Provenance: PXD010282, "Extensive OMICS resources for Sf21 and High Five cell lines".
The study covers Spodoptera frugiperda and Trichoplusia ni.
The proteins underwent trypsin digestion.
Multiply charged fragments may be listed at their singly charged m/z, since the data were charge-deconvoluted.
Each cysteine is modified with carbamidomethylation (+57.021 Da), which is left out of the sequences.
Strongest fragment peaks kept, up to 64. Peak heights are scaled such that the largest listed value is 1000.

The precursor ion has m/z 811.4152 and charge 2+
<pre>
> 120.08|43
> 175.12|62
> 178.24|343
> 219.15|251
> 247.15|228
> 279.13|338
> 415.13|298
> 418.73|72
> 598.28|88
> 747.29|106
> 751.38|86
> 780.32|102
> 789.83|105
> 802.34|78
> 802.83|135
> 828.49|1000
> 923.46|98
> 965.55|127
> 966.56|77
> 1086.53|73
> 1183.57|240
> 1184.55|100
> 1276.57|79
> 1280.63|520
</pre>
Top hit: IDLPPYESYQQLR
P(correct): 90%
Not ruled out: none close
Error: +0.7 ppm; Matched intensity: 21%; Stretches of unproven order: I1-L3, E7-L12
Ions assigned: 175.12 y1, 923.46 y7, 1086.53 y8, 1183.57 y9, 1280.63 y10